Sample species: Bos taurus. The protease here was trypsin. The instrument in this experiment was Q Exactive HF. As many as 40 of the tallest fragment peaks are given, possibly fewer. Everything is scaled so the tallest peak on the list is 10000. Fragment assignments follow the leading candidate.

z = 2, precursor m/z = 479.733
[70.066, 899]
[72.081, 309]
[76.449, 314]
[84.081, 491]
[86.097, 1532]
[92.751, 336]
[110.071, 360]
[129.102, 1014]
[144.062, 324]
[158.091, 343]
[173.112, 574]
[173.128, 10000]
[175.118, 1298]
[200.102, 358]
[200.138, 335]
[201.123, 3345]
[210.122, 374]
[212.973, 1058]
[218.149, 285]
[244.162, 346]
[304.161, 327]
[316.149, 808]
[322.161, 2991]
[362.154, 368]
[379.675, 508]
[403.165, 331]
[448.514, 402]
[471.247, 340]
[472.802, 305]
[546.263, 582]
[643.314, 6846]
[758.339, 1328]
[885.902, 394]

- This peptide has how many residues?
  A total of 8 residues.

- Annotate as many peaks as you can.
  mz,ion
175.118,y1
304.161,y2
546.263,y4
643.314,y5
322.161,y5 2+
758.339,y6
379.675,y6 2+
201.123,b2
316.149,b3
158.091,y1-NH3
173.128,a2
70.066,Imm-P
86.097,Imm-L/I

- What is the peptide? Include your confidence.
  SLDPNQER
Probability: 98%
Next best: nothing close

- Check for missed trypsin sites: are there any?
  Count: 0.